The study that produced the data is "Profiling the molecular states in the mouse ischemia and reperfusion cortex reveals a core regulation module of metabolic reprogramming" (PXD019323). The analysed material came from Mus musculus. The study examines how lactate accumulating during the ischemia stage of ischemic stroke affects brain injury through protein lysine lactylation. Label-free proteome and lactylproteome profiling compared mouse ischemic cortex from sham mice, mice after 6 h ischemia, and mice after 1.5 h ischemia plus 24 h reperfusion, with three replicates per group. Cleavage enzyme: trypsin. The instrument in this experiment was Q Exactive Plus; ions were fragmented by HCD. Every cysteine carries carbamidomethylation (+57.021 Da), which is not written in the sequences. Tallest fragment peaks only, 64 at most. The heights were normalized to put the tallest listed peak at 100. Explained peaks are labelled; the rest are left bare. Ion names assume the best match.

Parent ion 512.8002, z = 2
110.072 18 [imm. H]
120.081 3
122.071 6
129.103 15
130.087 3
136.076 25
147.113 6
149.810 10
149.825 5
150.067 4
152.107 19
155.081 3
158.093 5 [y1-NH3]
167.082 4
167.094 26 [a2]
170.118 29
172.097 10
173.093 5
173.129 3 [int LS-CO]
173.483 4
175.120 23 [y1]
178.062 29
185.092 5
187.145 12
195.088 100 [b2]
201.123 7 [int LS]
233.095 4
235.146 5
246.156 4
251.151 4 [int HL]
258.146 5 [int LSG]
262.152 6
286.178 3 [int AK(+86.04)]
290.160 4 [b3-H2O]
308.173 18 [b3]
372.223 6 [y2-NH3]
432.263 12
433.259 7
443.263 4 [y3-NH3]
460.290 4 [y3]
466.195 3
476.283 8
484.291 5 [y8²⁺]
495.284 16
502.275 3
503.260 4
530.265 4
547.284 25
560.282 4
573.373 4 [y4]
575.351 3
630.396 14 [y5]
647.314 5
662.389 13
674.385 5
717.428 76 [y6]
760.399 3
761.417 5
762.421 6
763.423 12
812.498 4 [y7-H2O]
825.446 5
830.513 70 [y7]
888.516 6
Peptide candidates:
#1 GHLSGLAK(+86.04)R | high
Intensity explained: 52%
Bond coverage: 7 of 8
Species: Mus musculus
Precursor neutral mass: 1023.586 Da